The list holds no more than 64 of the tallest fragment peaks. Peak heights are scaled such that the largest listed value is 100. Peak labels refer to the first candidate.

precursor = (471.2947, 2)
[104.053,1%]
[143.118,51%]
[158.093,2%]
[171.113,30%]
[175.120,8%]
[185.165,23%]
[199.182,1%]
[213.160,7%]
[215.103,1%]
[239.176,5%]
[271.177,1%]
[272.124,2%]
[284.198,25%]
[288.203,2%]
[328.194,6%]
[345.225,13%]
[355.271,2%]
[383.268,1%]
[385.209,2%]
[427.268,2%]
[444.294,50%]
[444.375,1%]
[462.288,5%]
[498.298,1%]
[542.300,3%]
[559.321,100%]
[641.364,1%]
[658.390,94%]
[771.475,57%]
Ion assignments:
| m/z | ion |
|---|---|
| 143.118 | a2 |
| 158.093 | y1-NH3 |
| 171.113 | b2 |
| 175.120 | y1 |
| 185.165 | LV-CO internal |
| 213.160 | LV internal |
| 215.103 | VD internal |
| 271.177 | y2-NH3 |
| 272.124 | DVG internal |
| 284.198 | b3 |
| 288.203 | y2 |
| 345.225 | y3 |
| 355.271 | a4 |
| 383.268 | b4 |
| 385.209 | DVGL internal |
| 427.268 | y4-NH3 |
| 444.294 | y4 |
| 462.288 | parent-H2O(2+) |
| 498.298 | b5 |
| 542.300 | y5-NH3 |
| 559.321 | y5 |
| 641.364 | y6-NH3 |
| 658.390 | y6 |
| 771.475 | y7 |
Best candidate: GLLVDVGLR
Certainty: near certain
PTMs: none | Calculated mass: 940.5706 Da | Bond coverage: 7 of 8 | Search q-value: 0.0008 | Neutral mass: 940.575 Da | Order taken from the database: G1-L2

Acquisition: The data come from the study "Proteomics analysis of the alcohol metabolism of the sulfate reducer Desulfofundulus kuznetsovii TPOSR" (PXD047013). Sampled organism(s): Desulfofundulus sp. TPOSR. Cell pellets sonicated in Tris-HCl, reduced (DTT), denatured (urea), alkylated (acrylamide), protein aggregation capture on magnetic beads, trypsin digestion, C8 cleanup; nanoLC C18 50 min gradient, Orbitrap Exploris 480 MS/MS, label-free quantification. Sample details: strain: TPOSR (DSM 110707); genome: GCF_011393055.1; material: cells; treatment: lactate (20 mM) as electron donor; time: mid-exponential phase. Protease for the digest: trypsin. The fragmentation method was HCD, and the measurements were made on Orbitrap Exploris 480.